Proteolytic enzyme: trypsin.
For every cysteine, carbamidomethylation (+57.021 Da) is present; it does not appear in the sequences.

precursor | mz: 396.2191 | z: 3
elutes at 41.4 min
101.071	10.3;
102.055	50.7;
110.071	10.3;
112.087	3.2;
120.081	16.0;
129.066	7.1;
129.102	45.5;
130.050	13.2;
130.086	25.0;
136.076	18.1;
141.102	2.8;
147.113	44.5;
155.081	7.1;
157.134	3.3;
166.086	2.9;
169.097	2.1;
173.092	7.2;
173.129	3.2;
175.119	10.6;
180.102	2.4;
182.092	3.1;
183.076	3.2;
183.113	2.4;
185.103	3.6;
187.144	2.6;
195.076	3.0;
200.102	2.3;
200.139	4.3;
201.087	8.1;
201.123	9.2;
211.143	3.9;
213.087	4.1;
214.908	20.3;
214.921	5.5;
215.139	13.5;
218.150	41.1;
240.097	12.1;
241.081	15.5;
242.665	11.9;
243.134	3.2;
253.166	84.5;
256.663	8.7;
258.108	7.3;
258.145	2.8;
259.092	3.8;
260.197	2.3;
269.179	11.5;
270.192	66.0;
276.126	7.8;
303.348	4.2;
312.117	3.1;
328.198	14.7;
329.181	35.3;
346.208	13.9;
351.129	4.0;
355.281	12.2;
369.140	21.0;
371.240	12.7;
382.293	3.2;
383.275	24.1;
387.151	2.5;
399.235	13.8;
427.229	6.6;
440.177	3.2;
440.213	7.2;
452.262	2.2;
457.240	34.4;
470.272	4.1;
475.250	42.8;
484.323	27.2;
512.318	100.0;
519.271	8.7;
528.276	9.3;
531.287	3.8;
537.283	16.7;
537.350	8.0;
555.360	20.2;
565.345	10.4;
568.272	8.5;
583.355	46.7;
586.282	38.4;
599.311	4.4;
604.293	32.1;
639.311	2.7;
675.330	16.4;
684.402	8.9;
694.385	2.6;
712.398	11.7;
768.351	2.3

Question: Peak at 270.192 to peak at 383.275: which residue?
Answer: The observed gap, 113.083, agrees with the residue mass of leucine or isoleucine (L/I), 113.084.

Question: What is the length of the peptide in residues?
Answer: 10 residues.

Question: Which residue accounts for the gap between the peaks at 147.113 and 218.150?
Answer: Subtraction gives 71.037, which matches the residue mass of alanine (A) (71.037).

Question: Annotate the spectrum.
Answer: {"147.11": "y(1)", "218.15": "y(2)", "346.21": "y(3)", "475.25": "y(4)", "604.29": "y(5)", "675.33": "y(6)", "537.28": "y(9)++", "270.19": "b(2)", "383.28": "b(3)", "512.32": "b(4)", "256.66": "b(4)++", "583.36": "b(5)", "712.40": "b(6)", "129.10": "y(1)-H2O", "130.09": "y(1)-NH3", "200.14": "y(2)-H2O", "201.12": "y(2)-NH3", "328.20": "y(3)-H2O", "329.18": "y(3)-NH3", "457.24": "y(4)-H2O", "586.28": "y(5)-H2O", "528.28": "y(9)-H2O++", "253.17": "b(2)-NH3", "565.35": "b(5)-H2O", "694.39": "b(6)-H2O", "355.28": "a(3)", "484.32": "a(4)", "555.36": "a(5)", "684.40": "a(6)", "173.09": "internal EA-CO", "183.08": "internal EA-H2O", "200.10": "internal QA", "201.09": "internal EA", "215.14": "internal IE-CO", "240.10": "internal EQ-H2O", "241.08": "internal EE-H2O", "243.13": "internal IE", "258.11": "internal EQ", "259.09": "internal EE", "369.14": "internal EEQ-H2O", "387.15": "internal EEQ", "399.24": "internal RIE", "470.27": "internal RIEA", "101.07": "imm(Q)", "102.06": "imm(E)", "112.09": "imm(R-NH3)"}

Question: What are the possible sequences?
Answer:
1) IRIEAEEQAK (high, 99%)

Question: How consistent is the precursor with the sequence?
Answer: Calculation gives m/z 396.2191, hence an error of +0.1 ppm.

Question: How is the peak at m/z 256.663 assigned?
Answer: mz=256.663; ion=b(4)++; description=the first 4 residues (IRIE), charge 2+

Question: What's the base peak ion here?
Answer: You are looking at b(4) at m/z 512.318, which corresponds to the first 4 residues (IRIE), charge 1+.